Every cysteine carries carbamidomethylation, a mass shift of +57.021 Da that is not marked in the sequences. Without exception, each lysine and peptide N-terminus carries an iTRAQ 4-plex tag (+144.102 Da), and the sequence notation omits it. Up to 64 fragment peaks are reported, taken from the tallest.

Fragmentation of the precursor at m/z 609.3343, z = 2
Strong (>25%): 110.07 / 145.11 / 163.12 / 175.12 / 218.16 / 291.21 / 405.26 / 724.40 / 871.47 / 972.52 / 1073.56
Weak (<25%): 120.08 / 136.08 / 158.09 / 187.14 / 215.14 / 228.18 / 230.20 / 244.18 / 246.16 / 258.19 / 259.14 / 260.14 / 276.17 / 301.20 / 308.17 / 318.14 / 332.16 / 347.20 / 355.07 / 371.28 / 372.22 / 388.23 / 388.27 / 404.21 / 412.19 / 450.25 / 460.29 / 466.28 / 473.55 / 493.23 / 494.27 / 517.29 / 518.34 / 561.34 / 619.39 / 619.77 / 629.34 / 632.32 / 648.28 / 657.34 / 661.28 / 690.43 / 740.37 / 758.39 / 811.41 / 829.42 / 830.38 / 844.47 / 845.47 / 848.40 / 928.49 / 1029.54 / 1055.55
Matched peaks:
m/z 120.08: imm F
m/z 136.08: imm Y
m/z 145.11: cleaved tag
m/z 158.09: y1-NH3
m/z 175.12: y1
m/z 218.16: a1
m/z 246.16: b1
m/z 259.14: y2-NH3
m/z 276.17: y2
m/z 347.20: b2
m/z 372.22: y3-NH3
m/z 412.19: internal-TFY
m/z 460.29: y4
m/z 466.28: a3
m/z 494.27: b3
m/z 561.34: y5
m/z 629.34: a4
m/z 657.34: b4
m/z 724.40: y6
m/z 740.37: b5-H2O
m/z 758.39: b5
m/z 811.41: b6-H2O
m/z 829.42: b6
m/z 871.47: y7
m/z 972.52: y8
Possible sequences:
1) TTFYTALTR, confident, 99%
Theoretical neutral mass: 1216.6574 Da | Intensity explained: 44% | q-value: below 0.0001 | Protein: Ran-binding protein 17 (Ranbp17, Q99NF8) | Location: 665-673 | Taxon: Mus musculus | Neutral mass: 1216.654 Da | Residues whose order the peaks leave open: none

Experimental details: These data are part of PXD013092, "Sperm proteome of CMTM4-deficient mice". In terms of species, the sample is from Mus musculus. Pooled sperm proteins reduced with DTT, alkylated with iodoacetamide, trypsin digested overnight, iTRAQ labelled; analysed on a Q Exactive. Sample details: material: sperm; itraq mix: Cmtm4 knockout and wild type. Proteolysis was carried out with trypsin. The data come from Q Exactive.